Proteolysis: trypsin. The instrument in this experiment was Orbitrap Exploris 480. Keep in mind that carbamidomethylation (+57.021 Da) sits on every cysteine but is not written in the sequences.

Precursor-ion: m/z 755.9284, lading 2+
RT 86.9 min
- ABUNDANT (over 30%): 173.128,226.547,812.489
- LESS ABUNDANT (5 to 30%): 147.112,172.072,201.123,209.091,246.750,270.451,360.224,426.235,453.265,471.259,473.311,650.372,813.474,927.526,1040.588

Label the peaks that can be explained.
y1 = 147.11, internal GN = 172.07, a2 = 173.13, b2 = 201.12, y3 = 360.22, b5 = 471.26, y4 = 473.31, y7 = 812.49, y8 = 927.53, y9 = 1040.59

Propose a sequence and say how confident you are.
#1 SLGNVIDPLEIVNK (99%)

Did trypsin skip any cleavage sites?
None present.

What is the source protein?
Isoleucine--tRNA ligase (ileS, A0A1M7TER0), residues 594 to 607.

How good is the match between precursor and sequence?
From the calculated m/z, 755.9274, an error of +1.3 ppm follows.

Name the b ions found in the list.
b2 and b5.